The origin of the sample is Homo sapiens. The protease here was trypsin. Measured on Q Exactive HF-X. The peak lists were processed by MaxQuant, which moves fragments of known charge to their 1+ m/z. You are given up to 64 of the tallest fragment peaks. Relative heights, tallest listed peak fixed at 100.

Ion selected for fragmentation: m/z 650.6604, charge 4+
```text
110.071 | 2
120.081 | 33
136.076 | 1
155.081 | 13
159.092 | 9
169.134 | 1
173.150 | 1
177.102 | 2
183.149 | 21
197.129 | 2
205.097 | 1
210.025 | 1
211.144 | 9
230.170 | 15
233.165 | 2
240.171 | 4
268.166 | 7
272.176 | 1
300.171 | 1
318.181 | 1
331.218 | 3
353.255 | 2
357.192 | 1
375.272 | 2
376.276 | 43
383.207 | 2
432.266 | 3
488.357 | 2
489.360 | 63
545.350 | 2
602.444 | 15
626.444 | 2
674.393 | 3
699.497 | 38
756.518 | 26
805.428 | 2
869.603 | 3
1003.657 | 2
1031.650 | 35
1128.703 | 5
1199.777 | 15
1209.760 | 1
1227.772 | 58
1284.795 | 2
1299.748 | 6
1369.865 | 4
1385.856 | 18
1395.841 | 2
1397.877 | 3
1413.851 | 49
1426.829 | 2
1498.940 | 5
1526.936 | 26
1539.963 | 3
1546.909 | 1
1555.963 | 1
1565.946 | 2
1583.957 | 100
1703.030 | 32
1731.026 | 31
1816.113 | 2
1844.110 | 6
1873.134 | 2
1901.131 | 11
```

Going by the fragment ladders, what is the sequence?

With m/z 650.6604 and charge 4+, the precursor has a neutral mass of 2598.612 Da.

The y ions, taken from the C-terminus, build up from water plus a proton (19.018):
y1 376.276: +357.258 = K(+229.16)
y2 489.360: +113.084 = L/I
y3 602.444: +113.084 = L/I
y4 699.497: +97.053 = P
y5 756.518: +57.021 = G
y6 869.603: +113.085 = L/I
MH+ - last y ion: 1730.02 = a gap that this step does not resolve

b ladder, starting at 1.007 for a proton, read from the N-terminus:
b1 331.218: +330.211 = T with the terminal +229.16
b2 432.266: +101.048 = T
b3 545.350: +113.084 = L/I
b4 674.393: +129.043 = E
b5 1031.650: +357.257 = K(+229.16)
b6 1128.703: +97.053 = P
b7 1227.772: +99.069 = V
b8 1413.851: +186.079 = W
b9 1526.936: +113.085 = L/I
b10 1583.957: +57.021 = G
b11 1731.026: +147.069 = F
b12 1844.110: +113.084 = L/I
b13 1901.131: +57.021 = G

The sequence assigned to this spectrum is [TMT6plex]-TTIEK[TMT6plex]PVWLGFLGPIIK[TMT6plex], and its computed mass is 2598.612 Da. The masses do not tell L from I, so that choice is not read from the ladders.

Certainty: 99%
Peak annotations:
  376.276 y1
  489.360 y2
  602.444 y3
  699.497 y4
  756.518 y5
  869.603 y6
  331.218 b1
  432.266 b2
  545.350 b3
  674.393 b4
  1031.650 b5
  1128.703 b6
  1227.772 b7
  1413.851 b8
  1526.936 b9
  1583.957 b10
  1731.026 b11
  1844.110 b12
  1901.131 b13
  1209.760 b7-18
  1395.841 b8-18
  1565.946 b10-18
  1003.657 a5
  1199.777 a7
  1385.856 a8
  1498.940 a9
  1555.963 a10
  1703.030 a11
  1816.113 a12
  1873.134 a13
  155.081 internal GP
  169.134 internal PV-28
  177.102 internal GF-28
  183.149 internal PI-28
  197.129 internal PV
  205.097 internal GF
  211.144 internal PI
  268.166 internal LGP
  272.176 internal WL-28
  300.171 internal WL
  318.181 internal LGF
  357.192 internal WLG
  383.207 internal PVW
  120.081 imm. F
  159.092 imm. W
  230.170 intact tag